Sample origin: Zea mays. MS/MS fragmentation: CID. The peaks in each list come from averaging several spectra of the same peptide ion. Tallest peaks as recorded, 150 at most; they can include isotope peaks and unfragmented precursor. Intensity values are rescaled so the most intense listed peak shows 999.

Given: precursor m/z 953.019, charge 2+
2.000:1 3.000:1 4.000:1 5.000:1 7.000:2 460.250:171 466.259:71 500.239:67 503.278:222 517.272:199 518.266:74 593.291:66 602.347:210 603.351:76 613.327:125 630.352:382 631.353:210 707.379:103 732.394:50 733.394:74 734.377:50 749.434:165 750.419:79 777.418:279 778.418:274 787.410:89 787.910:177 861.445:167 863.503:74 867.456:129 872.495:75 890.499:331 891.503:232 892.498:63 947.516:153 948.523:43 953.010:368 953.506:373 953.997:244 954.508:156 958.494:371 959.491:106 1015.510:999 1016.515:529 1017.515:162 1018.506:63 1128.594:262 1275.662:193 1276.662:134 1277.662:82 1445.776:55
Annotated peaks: y5 503.28; y6 602.35; y7 733.39; y8 861.45; y9 958.49; y10 1015.51; y11 1128.59; y12 1275.66; y14 1445.78; y15^2+ 787.41; b4 460.25; b5 517.27; b6 630.35; b7 777.42; b8 890.50; b9 947.52; b5-NH3 500.24; b6-NH3 613.33; b8-H2O 872.50; a7 749.43; prec^2+ 953.01; y6 M+1 603.35; b6 M+1 631.35; b7 M+1 778.42; b8 M+1 891.50; b8 M+2 892.50; b9 M+1 948.52; prec^2+ M+1 953.51; prec^2+ M+2 954.00; prec^2+ M+3 954.51; y9 M+1 959.49; y10 M+1 1016.52; y10 M+2 1017.52; y10 M+3 1018.51; y12 M+1 1276.66; y12 M+2 1277.66
Sequences that fit: {"ALFQGLFLGPQMVGEAVK": "99%"}
Modifications: none
Elemental formula: C89H141N21O23S
Calculated monoisotopic mass: 1904.0230 Da